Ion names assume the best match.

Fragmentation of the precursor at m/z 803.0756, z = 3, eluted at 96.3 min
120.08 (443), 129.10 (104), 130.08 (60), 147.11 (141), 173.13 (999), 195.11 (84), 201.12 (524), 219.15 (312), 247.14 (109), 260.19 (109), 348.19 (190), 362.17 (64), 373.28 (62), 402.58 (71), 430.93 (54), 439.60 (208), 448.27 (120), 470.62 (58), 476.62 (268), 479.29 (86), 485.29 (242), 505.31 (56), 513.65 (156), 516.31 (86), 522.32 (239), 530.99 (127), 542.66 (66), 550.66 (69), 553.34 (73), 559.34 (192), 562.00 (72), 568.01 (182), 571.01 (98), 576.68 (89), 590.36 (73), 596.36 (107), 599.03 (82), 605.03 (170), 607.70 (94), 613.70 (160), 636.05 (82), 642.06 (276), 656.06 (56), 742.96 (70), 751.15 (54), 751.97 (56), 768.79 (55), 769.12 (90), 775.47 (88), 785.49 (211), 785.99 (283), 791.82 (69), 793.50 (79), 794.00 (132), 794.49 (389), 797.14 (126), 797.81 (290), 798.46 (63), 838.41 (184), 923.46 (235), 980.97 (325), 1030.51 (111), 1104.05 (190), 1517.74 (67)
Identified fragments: 147.11 is y1 | 260.19 is y2 | 373.28 is y3 | 1517.74 is y12 | 838.41 is y14^2 | 923.46 is y16^2 | 980.97 is y17^2 | 1030.51 is y18^2 | 1104.05 is y19^2 | 201.12 is b2 | 348.19 is b3 | 129.10 is y1-H2O | 130.08 is y1-NH3 | 485.29 is y4-NH3 | 173.13 is a2 | 362.17 is internal FVD | 120.08 is immonium F
Peptide call: TVFVDGLSASWDEDRVQELLK - 0.90
Monoisotopic mass: 2406.2067 Da
Matched intensity: 40%
Neutral mass: 2406.205 Da

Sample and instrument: Sample conditions: organism: Nicotiana benthamiana. The sample was digested using trypsin. The fragmentation method was HCD, and the measurements were made on Orbitrap Exploris 480.